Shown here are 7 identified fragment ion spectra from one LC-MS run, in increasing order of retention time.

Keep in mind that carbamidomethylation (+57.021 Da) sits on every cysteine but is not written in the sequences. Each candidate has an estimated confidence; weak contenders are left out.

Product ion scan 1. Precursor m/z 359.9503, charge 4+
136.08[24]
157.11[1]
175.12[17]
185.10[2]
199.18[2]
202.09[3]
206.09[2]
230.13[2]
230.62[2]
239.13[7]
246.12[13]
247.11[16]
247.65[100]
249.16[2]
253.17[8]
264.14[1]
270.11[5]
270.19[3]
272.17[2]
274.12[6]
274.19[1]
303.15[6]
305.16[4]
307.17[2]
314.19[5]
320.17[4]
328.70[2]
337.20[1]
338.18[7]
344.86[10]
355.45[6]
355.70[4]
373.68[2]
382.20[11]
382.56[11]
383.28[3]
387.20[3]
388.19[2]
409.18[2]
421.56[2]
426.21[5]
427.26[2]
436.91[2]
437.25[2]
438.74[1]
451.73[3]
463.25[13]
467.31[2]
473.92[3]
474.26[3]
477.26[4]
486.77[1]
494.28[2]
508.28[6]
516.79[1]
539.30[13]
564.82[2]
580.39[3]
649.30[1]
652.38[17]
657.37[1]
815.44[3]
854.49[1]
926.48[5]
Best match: QYLLRPGDYRR (99%)
Elemental formula: C64H101N21O17
Bonds covered: 8 of 10
Assignments: 175.12 is y1, 494.28 is y3, 247.65 is y3^2, 305.16 is y4^2, 382.20 is y6^2, 307.17 is y7^3, 516.79 is y8^2, 344.86 is y8^3, 382.56 is y9^3, 436.91 is y10^3, 421.56 is b10^3, 157.11 is y1-18, 314.19 is y2-17, 477.26 is y3-17, 239.13 is y3-17^2, 649.30 is y5-17, 373.68 is y6-17^2, 451.73 is y7-17^2, 508.28 is y8-17^2, 564.82 is y9-17^2, 274.12 is b2-18, 387.20 is b3-18, 388.19 is b3-17, 657.37 is b5-17, 328.70 is b5-18^2, 926.48 is b8-17, 463.25 is b8-18^2, 264.14 is a2, 355.45 is precursor-18^4, 270.11 is internal PGD, 270.19 is internal LR, 320.17 is internal YR, 383.28 is internal LLR, 426.21 is internal RPGD, 136.08 is Y immonium, 355.70 is precursor-18^4 M+1, 437.25 is y10^3 M+1

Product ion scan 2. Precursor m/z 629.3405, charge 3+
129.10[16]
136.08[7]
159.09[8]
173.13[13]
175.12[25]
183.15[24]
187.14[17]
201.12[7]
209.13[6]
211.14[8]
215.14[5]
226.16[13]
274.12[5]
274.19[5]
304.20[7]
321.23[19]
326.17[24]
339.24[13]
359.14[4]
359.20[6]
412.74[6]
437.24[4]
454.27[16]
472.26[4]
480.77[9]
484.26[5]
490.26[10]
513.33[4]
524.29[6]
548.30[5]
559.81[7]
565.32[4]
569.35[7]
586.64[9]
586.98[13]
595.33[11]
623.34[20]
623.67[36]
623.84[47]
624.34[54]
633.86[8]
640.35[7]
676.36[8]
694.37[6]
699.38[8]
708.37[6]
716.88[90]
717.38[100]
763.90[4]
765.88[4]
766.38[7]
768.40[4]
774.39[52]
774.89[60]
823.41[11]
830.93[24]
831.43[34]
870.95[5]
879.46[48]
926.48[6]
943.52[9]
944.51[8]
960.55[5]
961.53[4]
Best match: KPIDWGAASPAVQSFRR (99%)
Elemental formula: C85H132N26O23
Bonds covered: 11 of 16
Assignments: 175.12 is y1, 565.32 is y4, 960.55 is y8, 480.77 is y8^2, 524.29 is y9^2, 559.81 is y10^2, 595.33 is y11^2, 623.84 is y12^2, 716.88 is y13^2, 774.39 is y14^2, 830.93 is y15^2, 879.46 is y16^2, 586.64 is y16^3, 226.16 is b2, 339.24 is b3, 454.27 is b4, 640.35 is b5, 768.40 is b7, 926.48 is b9, 548.30 is y4-17, 676.36 is y5-17, 943.52 is y8-17, 472.26 is y8-17^2, 708.37 is y13-17^2, 765.88 is y14-17^2, 870.95 is y16-17^2, 209.13 is b2-17, 321.23 is b3-18, 437.24 is b4-17, 623.34 is precursor-18^3, 623.67 is precursor-17^3, 183.15 is internal PI-28, 211.14 is internal PI, 326.17 is internal PID, 359.14 is internal DWG, 159.09 is W immonium, 586.98 is y16^3 M+1, 624.34 is y12^2 M+1, 717.38 is y13^2 M+1, 766.38 is y14-17^2 M+1, 774.89 is y14^2 M+1, 831.43 is y15^2 M+1

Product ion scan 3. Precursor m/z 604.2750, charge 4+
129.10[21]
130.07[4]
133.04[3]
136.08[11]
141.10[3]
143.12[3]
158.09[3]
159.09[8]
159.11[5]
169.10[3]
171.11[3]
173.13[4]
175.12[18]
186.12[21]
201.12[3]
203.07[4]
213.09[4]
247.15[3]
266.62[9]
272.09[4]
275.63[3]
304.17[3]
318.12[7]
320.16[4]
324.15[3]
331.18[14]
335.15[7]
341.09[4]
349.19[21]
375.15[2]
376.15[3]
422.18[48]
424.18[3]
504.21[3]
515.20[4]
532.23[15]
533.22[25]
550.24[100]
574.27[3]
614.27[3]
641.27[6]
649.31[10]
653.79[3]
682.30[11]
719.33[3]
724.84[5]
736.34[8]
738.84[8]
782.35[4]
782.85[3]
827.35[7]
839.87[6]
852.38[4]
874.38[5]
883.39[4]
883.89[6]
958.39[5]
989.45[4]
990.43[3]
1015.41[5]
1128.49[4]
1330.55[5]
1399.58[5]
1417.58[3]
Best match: GKYPDYQHWMGLSDSVQSCR (99%)
Elemental formula: C104H152N30O33S2
Bonds covered: 14 of 19
Assignments: 175.12 is y1, 335.15 is y2, 422.18 is y3, 550.24 is y4, 275.63 is y4^2, 649.31 is y5, 736.34 is y6, 186.12 is b2, 349.19 is b3, 852.38 is b7, 989.45 is b8, 653.79 is b10^2, 682.30 is b11^2, 738.84 is b12^2, 782.35 is b13^2, 839.87 is b14^2, 883.39 is b15^2, 158.09 is y1-17, 318.12 is y2-17, 532.23 is y4-18, 533.22 is y4-17, 266.62 is y4-18^2, 719.33 is y6-17, 169.10 is b2-17, 331.18 is b3-18, 874.38 is b15-18^2, 143.12 is internal GL-28, 171.11 is internal GL, 173.13 is internal LS-28, 201.12 is internal LS, 203.07 is internal SD, 213.09 is internal PD, 324.15 is internal HW, 504.21 is internal PDYQ, 641.27 is internal PDYQH, 827.35 is internal PDYQHW, 133.04 is C(cam) immonium, 136.08 is Y immonium, 159.09 is W immonium, 883.89 is b15^2 M+1

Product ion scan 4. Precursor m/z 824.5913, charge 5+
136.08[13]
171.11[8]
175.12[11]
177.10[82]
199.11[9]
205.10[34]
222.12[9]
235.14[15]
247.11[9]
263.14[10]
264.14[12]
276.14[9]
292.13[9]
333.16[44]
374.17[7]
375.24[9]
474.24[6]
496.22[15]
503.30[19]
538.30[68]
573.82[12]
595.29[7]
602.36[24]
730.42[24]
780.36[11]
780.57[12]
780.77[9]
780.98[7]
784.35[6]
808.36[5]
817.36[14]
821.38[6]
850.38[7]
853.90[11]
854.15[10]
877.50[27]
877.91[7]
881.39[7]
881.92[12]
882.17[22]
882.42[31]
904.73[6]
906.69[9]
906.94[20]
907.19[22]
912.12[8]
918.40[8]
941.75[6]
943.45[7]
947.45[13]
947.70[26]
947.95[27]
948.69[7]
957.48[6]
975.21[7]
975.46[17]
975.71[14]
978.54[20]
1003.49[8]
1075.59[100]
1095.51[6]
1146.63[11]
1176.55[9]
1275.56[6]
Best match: GFQYVLECDHHSGDYKHFREWGSHAPTFQVQSIR (90%)
Elemental formula: C185H260N54O53S
Bonds covered: 13 of 33
Assignments: 175.12 is y1, 375.24 is y3, 503.30 is y4, 602.36 is y5, 730.42 is y6, 978.54 is y8, 1075.59 is y9, 538.30 is y9^2, 1146.63 is y10, 573.82 is y10^2, 957.48 is y24^3, 205.10 is b2, 333.16 is b3, 496.22 is b4, 595.29 is b5, 177.10 is a2, 171.11 is internal PT-28, 199.11 is internal PT, 235.14 is internal YV-28, 263.14 is internal YV, 264.14 is internal QY-28, 276.14 is internal FQ, 292.13 is internal QY, 474.24 is internal PTFQ, 136.08 is Y immonium

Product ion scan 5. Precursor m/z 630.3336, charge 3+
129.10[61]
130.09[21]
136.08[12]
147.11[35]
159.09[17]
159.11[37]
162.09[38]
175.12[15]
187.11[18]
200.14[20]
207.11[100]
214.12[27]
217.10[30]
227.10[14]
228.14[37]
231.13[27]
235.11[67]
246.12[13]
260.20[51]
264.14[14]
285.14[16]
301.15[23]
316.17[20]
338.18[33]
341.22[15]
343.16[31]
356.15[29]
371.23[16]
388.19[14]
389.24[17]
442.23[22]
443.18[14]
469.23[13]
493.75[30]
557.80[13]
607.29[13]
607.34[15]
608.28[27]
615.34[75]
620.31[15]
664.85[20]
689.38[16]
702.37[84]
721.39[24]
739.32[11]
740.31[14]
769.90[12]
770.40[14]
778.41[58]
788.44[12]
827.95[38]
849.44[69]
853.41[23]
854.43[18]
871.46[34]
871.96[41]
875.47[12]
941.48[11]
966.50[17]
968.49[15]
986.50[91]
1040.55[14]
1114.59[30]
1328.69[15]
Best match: FSVNLDVKHFSPEELK (99%)
Elemental formula: C87H133N21O26
Bonds covered: 14 of 15
Assignments: 147.11 is y1, 260.20 is y2, 389.24 is y3, 615.34 is y5, 702.37 is y6, 849.44 is y7, 986.50 is y8, 493.75 is y8^2, 1114.59 is y9, 557.80 is y9^2, 607.34 is y10^2, 1328.69 is y11, 664.85 is y11^2, 721.39 is y12^2, 778.41 is y13^2, 827.95 is y14^2, 871.46 is y15^2, 235.11 is b2, 1040.55 is b9, 129.10 is y1-18, 130.09 is y1-17, 371.23 is y3-18, 968.49 is y8-18, 769.90 is y13-17^2, 217.10 is b2-18, 316.17 is b3-18, 207.11 is a2, 159.11 is internal SV-28, 187.11 is internal SV, 200.14 is internal NL-28, 214.12 is internal VN, 227.10 is internal PE, 228.14 is internal NL, 285.14 is internal HF, 301.15 is internal SVN, 343.16 is internal NLD, 356.15 is internal PEE, 442.23 is internal VNLD, 443.18 is internal SPEE, 469.23 is internal PEEL, 770.40 is y13-17^2 M+1, 871.96 is y15^2 M+1

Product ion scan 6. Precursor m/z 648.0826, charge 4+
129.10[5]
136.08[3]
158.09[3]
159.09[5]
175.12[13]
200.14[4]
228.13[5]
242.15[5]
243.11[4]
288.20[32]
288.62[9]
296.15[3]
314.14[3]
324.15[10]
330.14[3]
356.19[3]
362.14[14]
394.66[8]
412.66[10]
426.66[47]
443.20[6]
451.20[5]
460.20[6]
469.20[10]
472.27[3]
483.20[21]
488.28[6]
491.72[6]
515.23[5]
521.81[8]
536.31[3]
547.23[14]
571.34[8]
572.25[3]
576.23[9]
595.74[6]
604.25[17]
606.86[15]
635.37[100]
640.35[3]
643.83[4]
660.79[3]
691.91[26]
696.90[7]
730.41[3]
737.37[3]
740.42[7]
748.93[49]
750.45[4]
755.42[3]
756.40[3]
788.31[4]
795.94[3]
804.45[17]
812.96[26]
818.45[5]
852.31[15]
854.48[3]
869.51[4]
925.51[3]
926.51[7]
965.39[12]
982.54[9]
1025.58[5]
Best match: HWHDM[Oxidation]ELQNLGAVVGRLEAELR (99%)
Elemental formula: C112H177N35O34S
Bonds covered: 16 of 21
Assignments: 175.12 is y1, 288.20 is y2, 488.28 is y4, 730.41 is y6, 472.27 is y8^2, 521.81 is y9^2, 571.34 is y10^2, 606.86 is y11^2, 635.37 is y12^2, 691.91 is y13^2, 748.93 is y14^2, 812.96 is y15^2, 869.51 is y16^2, 324.15 is b2, 576.23 is b4, 288.62 is b4^2, 362.14 is b5^2, 852.31 is b6, 426.66 is b6^2, 965.39 is b7, 483.20 is b7^2, 547.23 is b8^2, 604.25 is b9^2, 660.79 is b10^2, 158.09 is y1-17, 926.51 is y8-17, 1025.58 is y9-17, 740.42 is y14-17^2, 804.45 is y15-17^2, 443.20 is b3-18, 595.74 is b9-17^2, 296.15 is a2, 643.83 is precursor-17^4, 200.14 is internal NL-28, 228.13 is internal NL, 242.15 is internal LQ, 243.11 is internal QN, 356.19 is internal LQN, 159.09 is W immonium

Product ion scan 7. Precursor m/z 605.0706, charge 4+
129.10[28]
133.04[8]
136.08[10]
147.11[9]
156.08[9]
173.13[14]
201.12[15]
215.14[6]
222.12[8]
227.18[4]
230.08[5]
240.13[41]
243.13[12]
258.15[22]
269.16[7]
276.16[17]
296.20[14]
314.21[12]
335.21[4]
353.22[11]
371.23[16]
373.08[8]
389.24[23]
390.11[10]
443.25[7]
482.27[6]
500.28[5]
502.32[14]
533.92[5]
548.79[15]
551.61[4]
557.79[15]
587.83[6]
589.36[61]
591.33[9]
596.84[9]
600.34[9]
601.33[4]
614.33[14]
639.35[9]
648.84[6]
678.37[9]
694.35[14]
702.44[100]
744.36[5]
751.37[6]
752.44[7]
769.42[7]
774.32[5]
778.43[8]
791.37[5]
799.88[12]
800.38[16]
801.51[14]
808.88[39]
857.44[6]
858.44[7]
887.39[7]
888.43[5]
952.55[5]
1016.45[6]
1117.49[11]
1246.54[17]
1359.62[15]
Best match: EKIETELRDICNDVLSLLEK (99%)
Elemental formula: C103H177N27O37S
Bonds covered: 15 of 19
Assignments: 147.11 is y1, 276.16 is y2, 389.24 is y3, 502.32 is y4, 589.36 is y5, 702.44 is y6, 801.51 is y7, 258.15 is b2, 371.23 is b3, 500.28 is b4, 601.33 is b5, 557.79 is b9^2, 614.33 is b10^2, 694.35 is b11^2, 751.37 is b12^2, 808.88 is b13^2, 129.10 is y1-18, 240.13 is b2-18, 353.22 is b3-18, 482.27 is b4-18, 548.79 is b9-18^2, 799.88 is b13-18^2, 800.38 is b13-17^2, 173.13 is internal LS-28, 201.12 is internal LS, 215.14 is internal IE-28, 227.18 is internal LL, 230.08 is internal ND, 243.13 is internal IE, 296.20 is internal LSL-18, 314.21 is internal LSL, 390.11 is internal CND, 443.25 is internal SLLE, 133.04 is C(cam) immonium

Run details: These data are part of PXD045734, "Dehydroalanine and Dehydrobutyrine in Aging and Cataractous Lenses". The sample analysed here came from Homo sapiens. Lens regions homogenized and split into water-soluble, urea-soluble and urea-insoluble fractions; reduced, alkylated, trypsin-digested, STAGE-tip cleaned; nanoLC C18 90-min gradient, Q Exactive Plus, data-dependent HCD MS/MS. Recorded for this sample: material: lens fiber cells; extract: urea-insoluble fraction; lens region: inner nucleus. The protease here was trypsin. MS2 fragmentation method: HCD.